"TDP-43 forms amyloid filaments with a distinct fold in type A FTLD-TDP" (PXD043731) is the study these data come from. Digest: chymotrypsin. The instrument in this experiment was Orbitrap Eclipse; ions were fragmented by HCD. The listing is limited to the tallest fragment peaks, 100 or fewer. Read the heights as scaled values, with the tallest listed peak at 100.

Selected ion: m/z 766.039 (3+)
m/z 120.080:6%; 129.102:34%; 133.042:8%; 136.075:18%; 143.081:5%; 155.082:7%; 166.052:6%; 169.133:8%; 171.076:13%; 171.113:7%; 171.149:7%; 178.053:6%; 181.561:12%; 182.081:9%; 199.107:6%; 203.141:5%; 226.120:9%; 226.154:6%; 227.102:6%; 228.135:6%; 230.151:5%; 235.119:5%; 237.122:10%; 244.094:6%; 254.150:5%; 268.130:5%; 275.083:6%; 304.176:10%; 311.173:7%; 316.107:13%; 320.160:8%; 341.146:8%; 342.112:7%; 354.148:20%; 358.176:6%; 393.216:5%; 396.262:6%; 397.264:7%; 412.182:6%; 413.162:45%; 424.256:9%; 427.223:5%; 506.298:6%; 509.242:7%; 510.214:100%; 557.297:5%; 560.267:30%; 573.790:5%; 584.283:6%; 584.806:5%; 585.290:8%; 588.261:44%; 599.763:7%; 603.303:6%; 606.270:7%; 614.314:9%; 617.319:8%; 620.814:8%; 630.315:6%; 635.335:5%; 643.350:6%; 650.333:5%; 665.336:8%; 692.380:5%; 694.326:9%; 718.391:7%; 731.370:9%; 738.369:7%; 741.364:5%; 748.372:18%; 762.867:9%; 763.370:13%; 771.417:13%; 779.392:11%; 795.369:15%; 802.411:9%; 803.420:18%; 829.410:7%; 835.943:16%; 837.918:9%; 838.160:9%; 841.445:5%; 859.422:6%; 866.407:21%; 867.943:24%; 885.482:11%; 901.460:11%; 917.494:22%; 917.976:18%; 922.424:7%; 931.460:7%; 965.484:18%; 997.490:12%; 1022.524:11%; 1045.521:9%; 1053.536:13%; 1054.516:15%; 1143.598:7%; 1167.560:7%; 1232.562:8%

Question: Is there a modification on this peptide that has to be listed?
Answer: Yes: carbamidomethylation on C4 and oxidation on M22.

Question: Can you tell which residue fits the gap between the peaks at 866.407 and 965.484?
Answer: Gap: 99.077 | Match: valine (V) | Residue mass: 99.068

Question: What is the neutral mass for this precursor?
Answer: 2295.095 Da, obtained as 3 × (m/z − 1.00728).

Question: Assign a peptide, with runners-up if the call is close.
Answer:
1. STNC[+57.0215]VEGTARGVVVATGDRTVM[+15.9949], secure

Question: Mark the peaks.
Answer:
166.052: y1
694.326: y6
795.369: y7
866.407: y8
965.484: y9
803.420: y16²⁺
867.943: y17²⁺
917.494: y18²⁺
997.490: y19²⁺
665.336: y19³⁺
1054.516: y20²⁺
1232.562: b12
731.370: y7-CH4SO
802.411: y8-CH4SO
573.790: y11-NH3²⁺
835.943: y17-CH4SO²⁺
859.422: y17-NH3²⁺
885.482: y18-CH4SO²⁺
1045.521: y20-H2O²⁺
171.076: b2-H2O
133.042: Imm-C(cam)